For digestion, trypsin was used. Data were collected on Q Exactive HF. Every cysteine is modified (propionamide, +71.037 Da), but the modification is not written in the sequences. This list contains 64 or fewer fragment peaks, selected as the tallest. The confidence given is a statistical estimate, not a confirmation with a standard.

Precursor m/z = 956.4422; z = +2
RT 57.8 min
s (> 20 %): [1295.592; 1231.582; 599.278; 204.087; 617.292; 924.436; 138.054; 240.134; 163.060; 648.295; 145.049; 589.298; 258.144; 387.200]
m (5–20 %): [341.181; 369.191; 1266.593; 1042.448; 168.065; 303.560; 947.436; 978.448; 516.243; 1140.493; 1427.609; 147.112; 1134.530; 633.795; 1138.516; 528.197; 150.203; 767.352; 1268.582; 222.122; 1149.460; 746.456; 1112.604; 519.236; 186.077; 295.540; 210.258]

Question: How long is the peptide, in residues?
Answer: 16 residues.

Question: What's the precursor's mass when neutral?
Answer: Neutral mass: 1910.870 Da; formula: (m/z − 1.00728) × 2.

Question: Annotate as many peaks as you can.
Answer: y1 at 147.112, b2-H2O at 222.122, b2 at 240.134, y2-H2O at 258.144, b3-H2O at 369.191, b3 at 387.200, b4 at 516.243, y4 at 519.236, a5 at 589.298, b5-H2O at 599.278, b5 at 617.292, y11 2+ at 648.295, y6 at 767.352, p-CH4SO 2+ at 924.436, p-H2O 2+ at 947.436, y8-CH4SO at 978.448, y8 at 1042.448, y11-CH4SO at 1231.582, y11 at 1295.592

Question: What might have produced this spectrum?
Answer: [Gln->pyro-Glu]-QKFETPGVM[Oxidation]QFTNEEK (0.99)

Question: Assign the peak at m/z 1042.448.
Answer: m/z 1042.448 is y8: the last 8 residues (MQFTNEEK), charge 1+.

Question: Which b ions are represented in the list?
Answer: b2, b3, b4 and b5.

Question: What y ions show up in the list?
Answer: y1, y4, y6, y8 and y11.

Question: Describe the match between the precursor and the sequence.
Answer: The error is -1.1 ppm relative to the theoretical m/z of 956.4433.